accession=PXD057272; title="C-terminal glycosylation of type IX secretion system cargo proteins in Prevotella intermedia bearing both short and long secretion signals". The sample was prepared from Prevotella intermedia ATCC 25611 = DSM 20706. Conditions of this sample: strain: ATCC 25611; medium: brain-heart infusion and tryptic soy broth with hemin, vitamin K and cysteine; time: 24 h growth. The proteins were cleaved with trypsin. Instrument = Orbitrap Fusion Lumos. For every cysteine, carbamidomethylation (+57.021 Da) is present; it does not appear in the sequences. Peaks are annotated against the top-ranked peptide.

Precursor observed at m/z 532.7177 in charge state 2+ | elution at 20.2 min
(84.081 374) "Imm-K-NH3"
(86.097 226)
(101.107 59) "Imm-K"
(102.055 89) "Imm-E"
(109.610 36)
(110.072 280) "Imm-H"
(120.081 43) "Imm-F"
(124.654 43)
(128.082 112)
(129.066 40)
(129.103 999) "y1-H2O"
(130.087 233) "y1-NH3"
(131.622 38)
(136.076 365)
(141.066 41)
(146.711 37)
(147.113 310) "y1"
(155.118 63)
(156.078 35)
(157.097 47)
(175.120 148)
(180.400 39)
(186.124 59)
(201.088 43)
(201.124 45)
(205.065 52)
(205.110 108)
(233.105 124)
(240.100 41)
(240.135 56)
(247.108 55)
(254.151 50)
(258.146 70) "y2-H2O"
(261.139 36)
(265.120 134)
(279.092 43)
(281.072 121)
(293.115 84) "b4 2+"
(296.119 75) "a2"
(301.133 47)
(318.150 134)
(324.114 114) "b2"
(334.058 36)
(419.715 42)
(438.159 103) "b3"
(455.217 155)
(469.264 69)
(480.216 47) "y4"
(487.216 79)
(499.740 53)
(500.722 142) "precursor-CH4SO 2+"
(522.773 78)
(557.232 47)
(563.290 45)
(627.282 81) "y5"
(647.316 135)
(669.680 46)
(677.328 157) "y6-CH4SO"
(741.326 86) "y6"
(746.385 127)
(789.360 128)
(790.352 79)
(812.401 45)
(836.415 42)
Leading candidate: (+26.02)-CHNFGM(+15.99)EK
Confidence: 85%
Close rivals: -
Precursor mass error: -0.6 ppm
Share of listed intensity explained: 48%
Cleavages seen: 4 of 7
Observed mass: 1063.421 Da
Order not shown by the fragments: C1-H2, G5-E7